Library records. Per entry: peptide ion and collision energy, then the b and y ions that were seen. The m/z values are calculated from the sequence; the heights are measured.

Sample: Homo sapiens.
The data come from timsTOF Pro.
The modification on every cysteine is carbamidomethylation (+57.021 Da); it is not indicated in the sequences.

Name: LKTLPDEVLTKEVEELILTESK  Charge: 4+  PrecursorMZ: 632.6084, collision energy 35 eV
(289.163) 100 [y5++]
(343.234) 8 [b3]
(363.187) 20 [y3]
(456.318) 47 [b4]
(464.235) 55 [y4]
(577.319) 95 [y5]
(690.403) 47 [y6]
(709.393) 69 [y12++]
(733.927) 80 [b13++]
(797.440) 35 [b7]
(803.487) 51 [y7]
(816.459) 58 [y14++]
(862.969) 79 [b15++]
(919.511) 77 [b16++]
(932.530) 27 [y8]
(1009.593) 44 [b9]
(1110.641) 14 [b10]

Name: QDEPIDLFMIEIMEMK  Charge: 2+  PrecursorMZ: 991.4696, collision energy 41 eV
(278.153) 61 [y2]
(373.135) 39 [b3]
(407.196) 100 [y3]
(538.236) 49 [y4]
(651.320) 47 [y5]
(698.299) 54 [b6]
(780.363) 30 [y6]
(811.383) 61 [b7]
(958.452) 28 [b8]
(1024.488) 29 [y8]
(1089.492) 42 [b9]
(1171.556) 56 [y9]
(1609.804) 41 [y13]

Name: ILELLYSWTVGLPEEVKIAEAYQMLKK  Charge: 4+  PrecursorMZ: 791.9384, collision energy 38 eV
(356.218) 51 [b3]
(469.302) 100 [b4]
(582.386) 50 [b5]
(647.391) 53 [y5]
(775.934) 73 [y13++]
(888.982) 56 [y15++]
(974.035) 80 [y17++]
(1010.534) 18 [y8]
(1023.569) 33 [y18++]
(1081.571) 62 [y9]
(1210.648) 31 [y21++]
(1259.678) 5 [b22++]
(1292.180) 7 [y22++]
(1348.722) 30 [y23++]

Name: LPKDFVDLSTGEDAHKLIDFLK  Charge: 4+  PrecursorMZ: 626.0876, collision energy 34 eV
(407.265) 64 [y3]
(464.761) 7 [b8++]
(522.292) 7 [y4]
(558.800) 58 [b10++]
(587.311) 77 [b11++]
(601.334) 50 [b5]
(635.376) 76 [y5]
(693.375) 100 [y12++]
(743.899) 63 [y13++]
(748.460) 53 [y6]
(787.415) 74 [y14++]
(815.430) 56 [b7]
(876.555) 71 [y7]
(901.470) 53 [y16++]
(1013.614) 44 [y8]
(1015.546) 64 [b9]
(1084.651) 50 [y9]

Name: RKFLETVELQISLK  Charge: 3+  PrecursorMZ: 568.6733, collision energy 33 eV
(347.229) 72 [y3]
(388.227) 74 [b6++]
(432.272) 73 [b3]
(460.313) 57 [y4]
(545.356) 48 [b4]
(588.372) 61 [y5]
(674.398) 50 [b5]
(701.456) 55 [y6]
(775.446) 41 [b6]
(830.498) 48 [y7]
(874.515) 37 [b7]
(929.567) 39 [y8]
(1003.557) 100 [b8]

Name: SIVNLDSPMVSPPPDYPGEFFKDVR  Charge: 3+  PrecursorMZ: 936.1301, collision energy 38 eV
(300.192) 32 [b3]
(414.235) 100 [b4]
(470.748) 70 [y7++]
(527.319) 59 [b5]
(642.346) 76 [b6]
(729.378) 46 [b7]
(832.409) 89 [y14++]
(875.925) 86 [y15++]
(957.471) 65 [b9]
(1039.506) 61 [y18++]
(1083.022) 77 [y19++]
(1140.536) 44 [y20++]
(1197.078) 60 [y21++]
(1254.099) 8 [y22++]
(1303.633) 65 [y23++]
(1566.759) 35 [y13]

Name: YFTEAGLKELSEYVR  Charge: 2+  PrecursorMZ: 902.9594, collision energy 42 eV
(311.139) 60 [b2]
(412.187) 97 [b3]
(653.325) 64 [y5]
(895.452) 99 [y7]
(1023.547) 100 [y8]
(1193.652) 53 [y10]
(1264.690) 30 [y11]